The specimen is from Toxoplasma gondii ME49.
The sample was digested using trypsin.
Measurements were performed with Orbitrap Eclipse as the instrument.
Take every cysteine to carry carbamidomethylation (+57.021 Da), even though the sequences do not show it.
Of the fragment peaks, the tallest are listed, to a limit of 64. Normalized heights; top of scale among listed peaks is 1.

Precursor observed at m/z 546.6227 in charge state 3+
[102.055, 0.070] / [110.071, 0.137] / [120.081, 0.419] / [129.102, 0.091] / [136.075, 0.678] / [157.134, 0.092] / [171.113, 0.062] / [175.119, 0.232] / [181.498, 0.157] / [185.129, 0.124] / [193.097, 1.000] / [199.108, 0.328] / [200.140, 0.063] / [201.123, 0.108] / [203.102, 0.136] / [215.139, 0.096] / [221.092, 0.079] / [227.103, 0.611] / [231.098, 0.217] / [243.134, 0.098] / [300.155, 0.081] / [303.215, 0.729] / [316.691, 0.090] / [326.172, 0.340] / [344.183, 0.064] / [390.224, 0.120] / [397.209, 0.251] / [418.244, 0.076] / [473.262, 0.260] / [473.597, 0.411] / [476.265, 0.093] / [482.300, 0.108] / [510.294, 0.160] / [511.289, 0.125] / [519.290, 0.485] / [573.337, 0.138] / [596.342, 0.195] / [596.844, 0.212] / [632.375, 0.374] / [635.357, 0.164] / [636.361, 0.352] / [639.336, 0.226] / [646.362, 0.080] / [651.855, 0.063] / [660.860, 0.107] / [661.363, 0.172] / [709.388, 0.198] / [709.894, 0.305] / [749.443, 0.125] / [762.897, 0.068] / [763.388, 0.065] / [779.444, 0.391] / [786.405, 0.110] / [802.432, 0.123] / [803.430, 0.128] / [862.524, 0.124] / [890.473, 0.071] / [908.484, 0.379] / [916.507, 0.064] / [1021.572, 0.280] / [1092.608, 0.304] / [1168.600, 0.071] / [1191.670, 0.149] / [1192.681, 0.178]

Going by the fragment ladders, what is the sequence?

The 3+ precursor at m/z 546.6227 corresponds to a neutral mass of 1636.846 Da.

The y-ion series, read from the C-terminus, with a start of 19.018 (water plus a proton):
y1 175.119: +156.101 = R
y2 303.215: +128.096 = K
y3 418.244: +115.029 = D
y4 519.290: +101.046 = T
y5 632.375: +113.085 = L/I
y6 779.444: +147.069 = F
y7 908.484: +129.040 = E
y8 1021.572: +113.088 = L/I
y9 1092.608: +71.036 = A
y10 1191.670: +99.062 = V
MH+ minus the last y ion: 446.18 = an open gap

Reading, N- to C-terminus: {446.18}VALEFLTDKR (unresolved stretches are given as masses). Any L could be I.

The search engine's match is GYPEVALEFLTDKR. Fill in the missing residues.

- GYPE: calculated 446.180, observed 446.18
Calculated mass 1636.846 Da; observed 1636.846 Da.

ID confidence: confident, 99%
What each peak is: y1+ 175.119; y2+ 303.215; y3+ 418.244; y4+ 519.290; y5+ 632.375; y5++ 316.691; y6+ 779.444; y6++ 390.224; y7+ 908.484; y8+ 1021.572; y8++ 511.289; y9+ 1092.608; y10+ 1191.670; y10++ 596.342; y11++ 660.860; y12++ 709.388; y12+++ 473.262; b2+ 221.092; y7-H2O+ 890.473; y11-H2O++ 651.855; a2+ 193.097; int. AL-CO 157.134; int. VA 171.113; int. AL 185.129; int. PE-CO 199.108; int. LT 215.139; int. PE 227.103; int. LE 243.134; int. EVA 300.155; int. PEV 326.172; int. PEVA 397.209; int. PEVAL 510.294; int. PEVALE 639.336; imm. E 102.055; imm. F 120.081; imm. Y 136.075; y12+++ 13C 473.597; y10++ 13C 596.844; y11++ 13C 661.363; y12++ 13C 709.894; y10+ 13C 1192.681